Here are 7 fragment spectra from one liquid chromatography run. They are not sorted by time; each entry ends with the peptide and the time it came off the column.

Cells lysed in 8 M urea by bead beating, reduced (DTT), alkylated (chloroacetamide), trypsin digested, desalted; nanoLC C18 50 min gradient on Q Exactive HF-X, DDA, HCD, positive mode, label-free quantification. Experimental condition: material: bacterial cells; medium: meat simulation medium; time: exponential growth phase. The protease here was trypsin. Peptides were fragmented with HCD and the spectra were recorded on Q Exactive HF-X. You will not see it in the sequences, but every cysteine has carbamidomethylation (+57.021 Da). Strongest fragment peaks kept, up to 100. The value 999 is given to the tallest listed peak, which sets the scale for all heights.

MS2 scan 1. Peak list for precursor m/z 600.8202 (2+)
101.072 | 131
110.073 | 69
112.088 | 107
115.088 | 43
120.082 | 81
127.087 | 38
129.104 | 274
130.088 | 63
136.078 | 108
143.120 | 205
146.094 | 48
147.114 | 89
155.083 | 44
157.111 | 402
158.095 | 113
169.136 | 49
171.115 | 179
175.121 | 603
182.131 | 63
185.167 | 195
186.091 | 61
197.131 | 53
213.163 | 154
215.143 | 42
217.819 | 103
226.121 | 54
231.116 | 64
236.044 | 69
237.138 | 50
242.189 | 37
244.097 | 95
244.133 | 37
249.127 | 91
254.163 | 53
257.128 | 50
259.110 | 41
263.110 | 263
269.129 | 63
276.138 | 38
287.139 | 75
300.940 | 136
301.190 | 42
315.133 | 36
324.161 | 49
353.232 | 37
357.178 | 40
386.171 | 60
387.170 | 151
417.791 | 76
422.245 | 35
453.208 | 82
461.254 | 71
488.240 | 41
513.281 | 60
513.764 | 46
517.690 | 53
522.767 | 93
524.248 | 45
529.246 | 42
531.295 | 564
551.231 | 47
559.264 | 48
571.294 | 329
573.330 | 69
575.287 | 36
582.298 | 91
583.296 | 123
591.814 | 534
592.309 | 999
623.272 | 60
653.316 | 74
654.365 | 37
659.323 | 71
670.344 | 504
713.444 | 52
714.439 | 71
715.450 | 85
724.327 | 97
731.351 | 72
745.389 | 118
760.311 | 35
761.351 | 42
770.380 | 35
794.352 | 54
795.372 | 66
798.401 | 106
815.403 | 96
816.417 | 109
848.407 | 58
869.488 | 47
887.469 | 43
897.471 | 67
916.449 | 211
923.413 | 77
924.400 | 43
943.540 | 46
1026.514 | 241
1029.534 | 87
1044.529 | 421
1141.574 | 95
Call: RPVAMDQVER
Posterior probability: 99%
Peak identities: 101.07 (imm(Q)), 112.09 (imm(R-NH3)), 143.12 (internal-VA-CO), 157.11 (y1-H2O), 158.10 (y1-NH3), 169.14 (internal-PV-CO), 171.12 (internal-VA), 175.12 (y1), 197.13 (internal-PV), 237.14 (b2-NH3), 244.10 (internal-DQ), 254.16 (b2), 287.14 (y2-NH3), 353.23 (b3), 357.18 (internal-QVE), 513.28 (y4-H2O), 513.76 (b9²⁺), 522.77 (y9²⁺), 531.30 (y4), 591.81 (precursor-H2O²⁺), 592.31 (precursor-NH3²⁺), 653.32 (b6-NH3), 670.34 (b6), 798.40 (b7), 848.41 (y7), 897.47 (b8), 1026.51 (b9), 1044.53 (y9)
Recorded at 29.1 min

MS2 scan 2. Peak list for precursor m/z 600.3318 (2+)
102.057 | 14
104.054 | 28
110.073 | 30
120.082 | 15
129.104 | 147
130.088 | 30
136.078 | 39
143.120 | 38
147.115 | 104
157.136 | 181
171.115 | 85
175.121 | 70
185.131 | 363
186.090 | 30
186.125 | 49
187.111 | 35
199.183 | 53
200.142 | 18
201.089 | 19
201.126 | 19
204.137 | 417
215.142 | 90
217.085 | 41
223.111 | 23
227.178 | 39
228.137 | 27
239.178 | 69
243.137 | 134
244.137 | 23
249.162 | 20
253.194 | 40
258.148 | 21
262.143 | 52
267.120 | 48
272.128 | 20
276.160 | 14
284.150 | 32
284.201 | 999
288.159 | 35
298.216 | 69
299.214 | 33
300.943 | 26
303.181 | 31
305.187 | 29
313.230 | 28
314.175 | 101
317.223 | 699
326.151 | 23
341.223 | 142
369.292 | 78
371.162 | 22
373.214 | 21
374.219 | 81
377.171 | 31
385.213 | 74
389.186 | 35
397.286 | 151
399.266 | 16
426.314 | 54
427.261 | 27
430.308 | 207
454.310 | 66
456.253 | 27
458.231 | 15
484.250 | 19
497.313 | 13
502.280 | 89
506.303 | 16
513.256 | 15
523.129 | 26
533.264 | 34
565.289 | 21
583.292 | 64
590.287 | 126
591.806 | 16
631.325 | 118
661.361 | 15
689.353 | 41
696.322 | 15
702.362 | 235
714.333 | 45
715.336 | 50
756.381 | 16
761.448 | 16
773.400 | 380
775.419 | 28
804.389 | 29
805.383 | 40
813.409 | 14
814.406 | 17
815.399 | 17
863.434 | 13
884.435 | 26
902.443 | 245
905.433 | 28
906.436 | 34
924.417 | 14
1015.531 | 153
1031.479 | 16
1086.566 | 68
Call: IALEAAEQAQR
Posterior probability: 99%
Peak identities: 102.06 (imm(E)), 157.14 (a2), 175.12 (y1), 185.13 (b2), 272.13 (internal-EAA), 298.22 (b3), 303.18 (y2), 314.18 (internal-ALE), 374.22 (y3), 385.21 (internal-ALEA), 399.27 (a4), 427.26 (b4), 502.28 (y4), 631.33 (y5), 702.36 (y6), 773.40 (y7), 884.44 (y8-H2O), 902.44 (y8), 1015.53 (y9), 1086.57 (y10)
Recorded at 36.4 min

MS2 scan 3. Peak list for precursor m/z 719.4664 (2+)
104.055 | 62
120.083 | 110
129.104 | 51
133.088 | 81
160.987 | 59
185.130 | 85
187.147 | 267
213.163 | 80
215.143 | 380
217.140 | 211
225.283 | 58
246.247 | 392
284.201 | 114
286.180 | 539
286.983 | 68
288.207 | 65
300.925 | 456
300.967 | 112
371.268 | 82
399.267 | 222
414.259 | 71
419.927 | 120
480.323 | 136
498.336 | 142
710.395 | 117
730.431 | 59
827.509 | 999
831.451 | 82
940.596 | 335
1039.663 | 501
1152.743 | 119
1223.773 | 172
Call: TLAIVLPSLLEIR
Posterior probability: 99%
Peak identities: 185.13 (internal-LA), 187.15 (a2), 213.16 (internal-IV), 215.14 (b2), 284.20 (internal-AIV), 286.18 (b3), 288.21 (y2), 371.27 (a4), 399.27 (b4), 414.26 (y7²⁺), 480.32 (b5-H2O), 498.34 (b5), 827.51 (y7), 940.60 (y8), 1039.66 (y9), 1152.74 (y10)
Recorded at 67.7 min

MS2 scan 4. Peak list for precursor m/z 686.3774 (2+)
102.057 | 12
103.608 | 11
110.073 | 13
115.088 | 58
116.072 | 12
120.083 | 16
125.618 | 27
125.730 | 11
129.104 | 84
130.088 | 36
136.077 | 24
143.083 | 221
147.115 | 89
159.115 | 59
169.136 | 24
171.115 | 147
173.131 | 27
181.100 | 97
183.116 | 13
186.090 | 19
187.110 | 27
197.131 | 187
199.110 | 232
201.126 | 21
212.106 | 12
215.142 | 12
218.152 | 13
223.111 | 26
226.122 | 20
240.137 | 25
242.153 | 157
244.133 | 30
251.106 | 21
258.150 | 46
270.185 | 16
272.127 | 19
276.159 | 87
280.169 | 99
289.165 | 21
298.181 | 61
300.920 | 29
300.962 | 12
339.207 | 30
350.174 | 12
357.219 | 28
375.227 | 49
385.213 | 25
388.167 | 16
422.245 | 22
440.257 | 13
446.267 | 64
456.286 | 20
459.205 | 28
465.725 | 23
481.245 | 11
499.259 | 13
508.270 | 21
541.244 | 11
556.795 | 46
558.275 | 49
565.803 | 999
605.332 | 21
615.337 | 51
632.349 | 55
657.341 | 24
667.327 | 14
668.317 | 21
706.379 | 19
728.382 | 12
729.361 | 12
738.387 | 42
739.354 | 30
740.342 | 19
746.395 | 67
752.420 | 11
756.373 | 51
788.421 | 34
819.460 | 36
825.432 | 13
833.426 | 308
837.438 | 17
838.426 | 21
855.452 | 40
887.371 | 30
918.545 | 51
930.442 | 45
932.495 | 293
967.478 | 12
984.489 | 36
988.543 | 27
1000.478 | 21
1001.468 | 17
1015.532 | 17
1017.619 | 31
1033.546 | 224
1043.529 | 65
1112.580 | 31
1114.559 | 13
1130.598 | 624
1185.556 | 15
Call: AAVPTVSNWAVEK
Posterior probability: 99%
Peak identities: 102.06 (imm(E)), 115.09 (a2), 129.10 (y1-H2O), 130.09 (y1-NH3), 143.08 (b2), 147.12 (y1), 159.12 (internal-VS-CO), 169.14 (internal-VP-CO), 171.12 (internal-AV), 173.13 (internal-TV-CO), 181.10 (internal-PT-H2O), 183.12 (internal-TV-H2O), 187.11 (internal-VS), 197.13 (internal-VP), 199.11 (internal-PT), 201.13 (internal-TV), 242.15 (b3), 258.15 (y2-H2O), 276.16 (y2), 280.17 (internal-VPT-H2O), 298.18 (internal-VPT), 339.21 (b4), 357.22 (y3-H2O), 375.23 (y3), 385.21 (internal-PTVS), 388.17 (internal-SNW), 422.25 (b5-H2O), 440.26 (b5), 446.27 (y4), 459.21 (internal-SNWA), 499.26 (internal-PTVSN), 508.27 (y9-H2O²⁺), 556.80 (y10-H2O²⁺), 565.80 (y10²⁺), 615.34 (y11²⁺), 632.35 (y5), 728.38 (y6-H2O), 729.36 (y6-NH3), 746.40 (y6), 833.43 (y7), 932.50 (y8), 1015.53 (y9-H2O), 1033.55 (y9), 1112.58 (y10-H2O), 1130.60 (y10)
Recorded at 46.3 min

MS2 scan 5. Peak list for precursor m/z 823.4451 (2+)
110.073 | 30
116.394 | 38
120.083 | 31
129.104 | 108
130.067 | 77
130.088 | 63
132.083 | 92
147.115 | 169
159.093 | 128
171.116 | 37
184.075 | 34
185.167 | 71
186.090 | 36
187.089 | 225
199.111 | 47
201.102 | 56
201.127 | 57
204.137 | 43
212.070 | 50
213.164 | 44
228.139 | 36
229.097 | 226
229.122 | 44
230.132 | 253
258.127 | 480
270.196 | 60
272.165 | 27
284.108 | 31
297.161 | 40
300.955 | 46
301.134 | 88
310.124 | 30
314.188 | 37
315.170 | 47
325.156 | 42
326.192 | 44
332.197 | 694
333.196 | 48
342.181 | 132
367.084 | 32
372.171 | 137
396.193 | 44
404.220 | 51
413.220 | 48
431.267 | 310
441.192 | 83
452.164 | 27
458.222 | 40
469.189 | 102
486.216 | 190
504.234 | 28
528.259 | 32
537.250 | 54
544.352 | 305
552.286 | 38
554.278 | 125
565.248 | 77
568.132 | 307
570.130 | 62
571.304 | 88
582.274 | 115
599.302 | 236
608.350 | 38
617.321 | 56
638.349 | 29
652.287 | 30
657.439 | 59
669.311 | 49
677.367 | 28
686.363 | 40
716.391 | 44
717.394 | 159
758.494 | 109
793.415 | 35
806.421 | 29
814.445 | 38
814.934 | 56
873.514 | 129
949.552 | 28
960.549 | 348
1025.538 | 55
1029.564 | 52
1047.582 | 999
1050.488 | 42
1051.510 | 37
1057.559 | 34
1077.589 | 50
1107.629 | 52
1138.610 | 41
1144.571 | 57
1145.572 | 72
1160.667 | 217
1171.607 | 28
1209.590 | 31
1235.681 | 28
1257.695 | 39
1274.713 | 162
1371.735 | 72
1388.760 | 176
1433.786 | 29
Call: AWNNLSSDTILVGQK
Posterior probability: 99%
Peak identities: 129.10 (y1-H2O), 130.09 (y1-NH3), 147.12 (y1), 159.09 (imm(W)), 185.17 (internal-LV-CO), 186.09 (internal-GQ), 201.10 (internal-NN-CO), 201.13 (internal-LS), 213.16 (internal-LV), 228.14 (internal-NL), 229.10 (internal-NN), 230.13 (a2), 258.13 (b2), 301.13 (internal-WN), 314.19 (y3-H2O), 315.17 (y3-NH3), 332.20 (y3), 342.18 (internal-NNL), 372.17 (b3), 431.27 (y4), 458.22 (a4), 469.19 (b4-NH3), 486.22 (b4), 528.26 (internal-WNNL), 544.35 (y5), 571.30 (a5), 582.27 (b5-NH3), 599.30 (b5), 657.44 (y6), 669.31 (b6-NH3), 686.36 (y13-NH3²⁺), 758.49 (y7), 814.93 (precursor-NH3²⁺), 873.51 (y8), 960.55 (y9), 1029.56 (y10-H2O), 1047.58 (y10), 1160.67 (y11), 1257.70 (y12-NH3), 1274.71 (y12), 1371.74 (y13-NH3), 1388.76 (y13)
Recorded at 51.4 min

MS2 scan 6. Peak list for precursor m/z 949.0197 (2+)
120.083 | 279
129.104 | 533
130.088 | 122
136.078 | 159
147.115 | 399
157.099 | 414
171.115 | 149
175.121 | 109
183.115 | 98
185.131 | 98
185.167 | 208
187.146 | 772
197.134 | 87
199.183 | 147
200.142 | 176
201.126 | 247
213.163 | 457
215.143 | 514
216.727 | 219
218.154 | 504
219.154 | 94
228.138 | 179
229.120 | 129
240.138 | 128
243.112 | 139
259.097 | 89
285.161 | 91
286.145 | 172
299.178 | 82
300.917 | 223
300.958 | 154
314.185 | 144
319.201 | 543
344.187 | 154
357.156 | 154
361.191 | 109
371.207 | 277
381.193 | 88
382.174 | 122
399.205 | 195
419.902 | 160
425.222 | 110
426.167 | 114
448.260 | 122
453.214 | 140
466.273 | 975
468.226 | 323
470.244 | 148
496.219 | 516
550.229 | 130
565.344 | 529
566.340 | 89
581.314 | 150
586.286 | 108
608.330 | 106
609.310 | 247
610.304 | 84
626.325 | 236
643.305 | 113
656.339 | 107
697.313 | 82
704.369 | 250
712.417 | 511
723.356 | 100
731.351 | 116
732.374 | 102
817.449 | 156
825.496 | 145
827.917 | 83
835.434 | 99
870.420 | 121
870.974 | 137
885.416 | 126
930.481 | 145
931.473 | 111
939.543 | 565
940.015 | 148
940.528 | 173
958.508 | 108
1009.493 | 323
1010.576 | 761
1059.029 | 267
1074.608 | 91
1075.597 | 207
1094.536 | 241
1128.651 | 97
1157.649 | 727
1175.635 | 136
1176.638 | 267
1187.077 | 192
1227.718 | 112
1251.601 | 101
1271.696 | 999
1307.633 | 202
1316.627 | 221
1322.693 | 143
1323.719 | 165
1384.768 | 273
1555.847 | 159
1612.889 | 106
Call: GVAGGGNLNFANLFVFTAK
Posterior probability: 99%
Peak identities: 120.08 (imm(F)), 129.10 (a2), 130.09 (y1-NH3), 147.12 (y1), 157.10 (b2), 171.12 (internal-VA), 200.14 (a3), 201.13 (y2-NH3), 218.15 (y2), 228.14 (b3), 243.11 (internal-AGGG), 285.16 (b4), 299.18 (internal-ANL), 319.20 (y3), 371.21 (a6), 381.19 (b6-H2O), 399.21 (b6), 448.26 (y4-H2O), 466.27 (y4), 496.22 (b7-NH3), 565.34 (y5), 608.33 (b8-H2O), 609.31 (b8-NH3), 626.33 (b8), 712.42 (y6), 723.36 (b9-NH3), 825.50 (y7), 870.42 (b10-NH3), 870.97 (y17²⁺), 939.54 (y8), 940.02 (precursor-H2O²⁺), 1010.58 (y9), 1157.65 (y10), 1271.70 (y11), 1384.77 (y12), 1555.85 (y14), 1612.89 (y15)
Recorded at 65.2 min

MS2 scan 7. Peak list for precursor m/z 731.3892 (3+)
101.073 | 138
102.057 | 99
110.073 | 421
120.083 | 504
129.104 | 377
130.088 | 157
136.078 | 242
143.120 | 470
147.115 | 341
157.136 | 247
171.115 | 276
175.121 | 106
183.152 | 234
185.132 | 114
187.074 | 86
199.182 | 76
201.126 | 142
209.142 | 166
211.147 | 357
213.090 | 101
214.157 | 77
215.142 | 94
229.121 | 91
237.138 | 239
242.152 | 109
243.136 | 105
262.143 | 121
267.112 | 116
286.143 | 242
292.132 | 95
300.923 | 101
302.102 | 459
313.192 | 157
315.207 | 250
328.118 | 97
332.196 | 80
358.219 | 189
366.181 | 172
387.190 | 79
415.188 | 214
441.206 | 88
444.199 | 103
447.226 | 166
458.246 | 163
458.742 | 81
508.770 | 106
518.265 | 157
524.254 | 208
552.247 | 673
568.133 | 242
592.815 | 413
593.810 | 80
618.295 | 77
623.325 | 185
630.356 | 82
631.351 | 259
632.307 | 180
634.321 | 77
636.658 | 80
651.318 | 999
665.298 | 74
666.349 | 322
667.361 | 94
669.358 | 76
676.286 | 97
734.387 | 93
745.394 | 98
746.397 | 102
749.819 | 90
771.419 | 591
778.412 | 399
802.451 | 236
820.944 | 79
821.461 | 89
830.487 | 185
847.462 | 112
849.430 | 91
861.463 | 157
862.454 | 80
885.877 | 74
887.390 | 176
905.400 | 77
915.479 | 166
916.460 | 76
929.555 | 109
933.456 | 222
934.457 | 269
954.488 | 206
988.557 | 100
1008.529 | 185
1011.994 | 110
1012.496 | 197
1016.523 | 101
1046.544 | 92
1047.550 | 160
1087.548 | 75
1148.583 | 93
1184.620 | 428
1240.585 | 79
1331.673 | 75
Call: ADVEHVPIFPATHFIANADK
Posterior probability: 99%
Peak identities: 102.06 (imm(E)), 110.07 (imm(H)), 120.08 (imm(F)), 129.10 (y1-H2O), 130.09 (y1-NH3), 147.12 (y1), 157.14 (internal-IA-CO), 183.15 (internal-PI-CO), 185.13 (internal-IA), 187.07 (b2), 201.13 (internal-VE-CO), 209.14 (internal-HV-CO), 211.15 (internal-PI), 229.12 (internal-VE), 237.14 (internal-HV), 262.14 (y2), 267.11 (internal-EH), 286.14 (b3), 358.22 (internal-PIF), 366.18 (internal-VEH), 387.19 (a4), 415.19 (b4), 447.23 (y4), 458.25 (y8²⁺), 508.77 (y9²⁺), 518.27 (y5), 524.25 (a5), 552.25 (b5), 592.82 (y11²⁺), 623.33 (a6), 631.35 (y6), 651.32 (b6), 666.35 (y12²⁺), 667.36 (internal-PATHFI), 771.42 (y14²⁺), 778.41 (y7), 820.94 (y15²⁺), 861.46 (b8), 915.48 (y8), 1008.53 (b9), 1016.52 (y9), 1184.62 (y11)
Recorded at 51.3 min